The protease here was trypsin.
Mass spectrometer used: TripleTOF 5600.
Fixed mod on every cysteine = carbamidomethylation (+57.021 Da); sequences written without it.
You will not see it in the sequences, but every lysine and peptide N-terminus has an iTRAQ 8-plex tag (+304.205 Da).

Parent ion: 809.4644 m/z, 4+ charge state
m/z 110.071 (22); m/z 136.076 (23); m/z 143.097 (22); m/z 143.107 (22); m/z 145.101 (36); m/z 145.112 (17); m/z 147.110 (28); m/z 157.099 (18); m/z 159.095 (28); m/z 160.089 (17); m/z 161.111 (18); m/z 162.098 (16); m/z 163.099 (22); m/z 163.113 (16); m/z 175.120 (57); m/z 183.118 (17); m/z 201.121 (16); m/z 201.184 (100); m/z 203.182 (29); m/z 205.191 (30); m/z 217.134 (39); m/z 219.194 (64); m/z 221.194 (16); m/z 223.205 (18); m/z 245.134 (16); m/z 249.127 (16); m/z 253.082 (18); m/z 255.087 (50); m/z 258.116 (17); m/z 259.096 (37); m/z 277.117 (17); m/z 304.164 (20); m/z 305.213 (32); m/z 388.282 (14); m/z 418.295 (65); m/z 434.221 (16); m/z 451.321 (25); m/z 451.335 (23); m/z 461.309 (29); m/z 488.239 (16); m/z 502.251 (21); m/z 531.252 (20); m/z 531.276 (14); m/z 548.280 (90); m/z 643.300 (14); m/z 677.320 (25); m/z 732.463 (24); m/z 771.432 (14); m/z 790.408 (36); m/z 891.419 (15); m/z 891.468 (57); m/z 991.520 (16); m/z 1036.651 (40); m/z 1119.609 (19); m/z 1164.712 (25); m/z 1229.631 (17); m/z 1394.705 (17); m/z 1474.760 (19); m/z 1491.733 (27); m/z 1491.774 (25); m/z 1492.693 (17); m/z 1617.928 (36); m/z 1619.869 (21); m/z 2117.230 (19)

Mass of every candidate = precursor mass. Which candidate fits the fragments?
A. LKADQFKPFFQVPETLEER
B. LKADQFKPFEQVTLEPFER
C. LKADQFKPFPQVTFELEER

Option: B; peptide: LKADQFKPFEQVTLEPFER. Matching b and y ions: 7 for A, 12 for B and 7 for C.

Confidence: 0.99
Peak labels:
- y1+, 175.120
- y2+, 304.164
- y4+, 548.280
- y5+, 677.320
- y6+, 790.408
- y7+, 891.468
- y11+, 1394.705
- y12+, 1491.733
- b1+, 418.295
- b4+, 1036.651
- b5+, 1164.712
- b10+, 2117.230
- y4-NH3+, 531.252
- y10-H2O+, 1229.631
- tag ion, 305.213